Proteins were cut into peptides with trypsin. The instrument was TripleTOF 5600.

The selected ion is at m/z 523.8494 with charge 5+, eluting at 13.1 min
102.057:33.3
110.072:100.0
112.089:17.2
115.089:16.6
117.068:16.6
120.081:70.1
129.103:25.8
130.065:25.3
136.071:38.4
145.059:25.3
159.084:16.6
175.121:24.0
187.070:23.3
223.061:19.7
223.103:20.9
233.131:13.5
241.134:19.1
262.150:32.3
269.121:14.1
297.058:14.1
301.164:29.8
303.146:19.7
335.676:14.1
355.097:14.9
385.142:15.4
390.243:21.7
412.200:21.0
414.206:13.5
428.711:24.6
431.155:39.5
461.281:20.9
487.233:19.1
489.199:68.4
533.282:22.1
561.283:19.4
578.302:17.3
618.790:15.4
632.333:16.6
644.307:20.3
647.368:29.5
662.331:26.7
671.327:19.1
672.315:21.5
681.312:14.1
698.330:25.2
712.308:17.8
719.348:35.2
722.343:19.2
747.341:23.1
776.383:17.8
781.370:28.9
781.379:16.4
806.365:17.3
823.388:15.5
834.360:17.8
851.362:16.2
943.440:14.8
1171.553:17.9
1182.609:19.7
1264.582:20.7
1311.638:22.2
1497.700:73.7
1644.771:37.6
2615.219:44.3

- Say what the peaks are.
  y1	175.121
y2	262.150
y3	390.243
y4	461.281
y5	647.368
y9	1182.609
y10	1311.638
y12	1497.700
y13	1644.771
y16+++	681.312
y19++	1171.553
y19+++	781.370
y21++	1264.582
b2	145.059
b8	834.360
immonium H	110.072
immonium F	120.081

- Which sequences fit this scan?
  SGESGRPYHFGEESYREWAKSR, probability 0.90

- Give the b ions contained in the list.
  b2 and b8.

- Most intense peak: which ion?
  The annotation at m/z 110.072 is immonium H, which stands for the immonium ion of histidine.

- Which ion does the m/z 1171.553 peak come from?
  It is y19++ at m/z 1171.553: the last 19 residues (SGRPYHFGEESYREWAKSR), charge 2+.